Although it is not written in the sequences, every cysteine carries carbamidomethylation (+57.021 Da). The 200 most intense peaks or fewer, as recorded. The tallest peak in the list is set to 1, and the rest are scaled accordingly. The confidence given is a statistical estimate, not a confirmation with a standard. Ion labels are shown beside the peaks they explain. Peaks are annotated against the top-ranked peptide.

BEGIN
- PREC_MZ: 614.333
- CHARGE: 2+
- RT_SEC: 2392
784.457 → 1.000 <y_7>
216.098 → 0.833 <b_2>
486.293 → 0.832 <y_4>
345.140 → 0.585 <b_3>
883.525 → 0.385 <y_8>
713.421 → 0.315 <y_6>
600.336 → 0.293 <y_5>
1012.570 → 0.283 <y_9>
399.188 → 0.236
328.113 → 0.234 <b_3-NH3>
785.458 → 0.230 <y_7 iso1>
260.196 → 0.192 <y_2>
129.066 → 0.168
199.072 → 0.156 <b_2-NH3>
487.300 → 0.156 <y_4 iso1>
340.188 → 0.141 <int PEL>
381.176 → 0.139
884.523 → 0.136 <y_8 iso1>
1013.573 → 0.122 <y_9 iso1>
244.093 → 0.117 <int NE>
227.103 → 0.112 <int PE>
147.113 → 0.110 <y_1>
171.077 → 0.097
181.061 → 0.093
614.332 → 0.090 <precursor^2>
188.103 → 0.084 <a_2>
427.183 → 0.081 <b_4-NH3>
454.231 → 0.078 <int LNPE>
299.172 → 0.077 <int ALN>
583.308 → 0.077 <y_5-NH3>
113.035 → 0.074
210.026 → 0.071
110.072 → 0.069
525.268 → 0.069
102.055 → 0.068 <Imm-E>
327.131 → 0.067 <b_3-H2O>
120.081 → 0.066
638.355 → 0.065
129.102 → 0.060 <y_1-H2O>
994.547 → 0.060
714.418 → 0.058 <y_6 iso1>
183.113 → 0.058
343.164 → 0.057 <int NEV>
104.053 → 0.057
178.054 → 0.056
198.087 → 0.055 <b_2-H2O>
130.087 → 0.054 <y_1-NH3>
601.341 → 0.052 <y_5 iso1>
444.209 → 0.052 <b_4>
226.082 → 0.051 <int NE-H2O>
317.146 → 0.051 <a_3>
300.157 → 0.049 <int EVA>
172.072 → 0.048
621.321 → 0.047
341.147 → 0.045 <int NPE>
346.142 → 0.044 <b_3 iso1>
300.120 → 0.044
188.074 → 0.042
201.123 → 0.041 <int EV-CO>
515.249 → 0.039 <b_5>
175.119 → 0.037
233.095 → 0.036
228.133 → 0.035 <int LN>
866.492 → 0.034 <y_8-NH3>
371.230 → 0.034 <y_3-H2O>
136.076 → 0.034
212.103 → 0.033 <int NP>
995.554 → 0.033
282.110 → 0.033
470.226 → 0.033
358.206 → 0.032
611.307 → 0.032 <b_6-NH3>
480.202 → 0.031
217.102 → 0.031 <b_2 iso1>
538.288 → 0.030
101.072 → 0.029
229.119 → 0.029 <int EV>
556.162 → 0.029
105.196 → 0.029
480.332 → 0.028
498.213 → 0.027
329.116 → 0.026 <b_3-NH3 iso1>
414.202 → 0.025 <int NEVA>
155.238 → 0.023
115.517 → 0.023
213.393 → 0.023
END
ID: TNEVALNPELK - almost certain, 99%
Modifications: none | Monoisotopic mass: 1226.6507 Da | Matched intensity: 79% | Bond coverage: 8 of 10 | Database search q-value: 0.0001 | Measured neutral mass: 1226.651 Da

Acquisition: Digestion of the proteins employed trypsin. Instrument and fragmentation method: Q Exactive, HCD.